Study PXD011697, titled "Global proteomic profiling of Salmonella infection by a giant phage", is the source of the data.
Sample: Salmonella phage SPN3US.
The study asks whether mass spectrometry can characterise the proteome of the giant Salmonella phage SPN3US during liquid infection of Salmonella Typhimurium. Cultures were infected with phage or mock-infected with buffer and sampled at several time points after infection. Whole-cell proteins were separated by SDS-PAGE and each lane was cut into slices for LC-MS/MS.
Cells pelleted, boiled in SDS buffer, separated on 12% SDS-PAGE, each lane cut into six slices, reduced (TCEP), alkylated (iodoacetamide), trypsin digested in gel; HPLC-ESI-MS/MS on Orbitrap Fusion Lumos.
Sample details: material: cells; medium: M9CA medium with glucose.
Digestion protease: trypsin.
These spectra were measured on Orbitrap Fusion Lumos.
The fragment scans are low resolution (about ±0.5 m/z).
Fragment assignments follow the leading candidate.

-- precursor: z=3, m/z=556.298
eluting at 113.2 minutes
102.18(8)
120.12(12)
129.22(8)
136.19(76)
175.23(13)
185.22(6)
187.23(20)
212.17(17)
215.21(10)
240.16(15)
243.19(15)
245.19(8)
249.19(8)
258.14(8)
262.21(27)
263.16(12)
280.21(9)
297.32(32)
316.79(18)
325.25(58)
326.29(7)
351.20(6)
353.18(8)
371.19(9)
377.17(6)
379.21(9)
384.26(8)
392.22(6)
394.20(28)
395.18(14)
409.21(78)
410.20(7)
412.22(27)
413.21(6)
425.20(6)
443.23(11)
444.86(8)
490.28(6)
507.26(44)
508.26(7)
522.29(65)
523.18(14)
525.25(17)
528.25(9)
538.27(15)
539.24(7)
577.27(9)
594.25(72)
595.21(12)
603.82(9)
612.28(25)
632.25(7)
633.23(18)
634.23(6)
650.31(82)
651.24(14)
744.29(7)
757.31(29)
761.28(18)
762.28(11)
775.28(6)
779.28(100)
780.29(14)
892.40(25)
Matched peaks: 175.23 (y1+ +R), 262.21 (y2+ +S), 409.21 (y3+ +F), 522.29 (y4+ +L), 650.31 (y5+ +Q), 779.28 (y6+ +E), 892.40 (y7+ +L), 528.25 (y8++ +Y), 212.17 (b2+ +(+26)-QG), 325.25 (b3+ +I), 412.22 (b4+ +S), 525.25 (b5+ +L), 612.28 (b6+ +S), 775.28 (b7+ +Y), 444.86 (b8++ +L), 245.19 (y2-NH3+), 392.22 (y3-NH3+), 632.25 (y5-H2O+), 394.20 (b4-H2O+), 507.26 (b5-H2O+), 594.25 (b6-H2O+), 379.21 (b7-H2O++), 297.32 (a3+), 384.26 (a4+), 757.31 (y13++ or b7-H2O+), 120.12 (Imm-F), 136.19 (Imm-Y), 410.20 (y3+ M+1), 413.21 (b4+ M+1), 523.18 (y4+ M+1), 595.21 (b6-H2O+ M+1), 651.24 (y5+ M+1), 780.29 (y6+ M+1)
Candidate peptides:
1. (+26)-QGISLSYLEQLFSR 90%
Mods: an acetaldehyde adduct on the N-terminus; Theoretical neutral mass: 1665.8726 Da; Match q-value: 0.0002; Neutral mass: 1665.872 Da